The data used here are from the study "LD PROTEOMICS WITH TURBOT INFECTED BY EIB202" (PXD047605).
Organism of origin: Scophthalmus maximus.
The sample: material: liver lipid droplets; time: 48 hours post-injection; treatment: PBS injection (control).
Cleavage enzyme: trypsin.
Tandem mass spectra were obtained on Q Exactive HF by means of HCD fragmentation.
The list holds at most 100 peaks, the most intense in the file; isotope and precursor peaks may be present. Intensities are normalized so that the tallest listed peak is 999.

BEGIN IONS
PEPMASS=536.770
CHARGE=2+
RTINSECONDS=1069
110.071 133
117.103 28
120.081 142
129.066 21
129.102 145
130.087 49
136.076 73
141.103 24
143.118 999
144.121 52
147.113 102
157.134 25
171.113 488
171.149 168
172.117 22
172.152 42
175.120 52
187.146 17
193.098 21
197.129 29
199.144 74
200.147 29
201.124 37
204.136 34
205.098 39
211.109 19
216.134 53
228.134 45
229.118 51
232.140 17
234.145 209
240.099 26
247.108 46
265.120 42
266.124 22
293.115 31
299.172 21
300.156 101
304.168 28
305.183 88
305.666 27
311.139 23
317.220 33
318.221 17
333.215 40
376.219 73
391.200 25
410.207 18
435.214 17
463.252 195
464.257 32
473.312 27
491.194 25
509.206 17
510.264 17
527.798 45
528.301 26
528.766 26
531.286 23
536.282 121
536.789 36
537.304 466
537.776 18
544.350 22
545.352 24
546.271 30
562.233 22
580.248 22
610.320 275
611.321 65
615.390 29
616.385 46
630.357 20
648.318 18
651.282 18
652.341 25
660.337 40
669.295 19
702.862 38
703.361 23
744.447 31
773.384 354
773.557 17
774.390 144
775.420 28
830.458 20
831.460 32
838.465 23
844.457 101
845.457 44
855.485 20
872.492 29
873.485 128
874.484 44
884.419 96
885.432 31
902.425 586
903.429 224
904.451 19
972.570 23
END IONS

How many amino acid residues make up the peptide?
10 residues in total.

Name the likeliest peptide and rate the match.
AVEYFSAASK [firm, 99%]

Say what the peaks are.
ion	m/z
y1 +K	147.113
y2 +S	234.145
y3 +A	305.183
y4 +A	376.219
y5 +S	463.252
y6 +F	610.320
y6++	305.666
y7 +Y	773.384
y8 +E	902.425
b2 +AV	171.113
b3 +E	300.156
y1-H2O	129.102
y1-NH3	130.087
y2-H2O	216.134
y8-H2O	884.419
a2	143.118
internal-VE-CO	201.124
internal-VE-H2O	211.109
internal-VE	229.118
internal-EY-CO	265.120
internal-EY	293.115
internal-YF	311.139
F immonium	120.081
Y immonium	136.076
a2 M+1	144.121
b2 M+1	172.117
y5 M+1	464.257
y6 M+1	611.321
y7 M+1	774.390
y8 M+1	903.429

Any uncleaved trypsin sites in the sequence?
Missed sites: 0.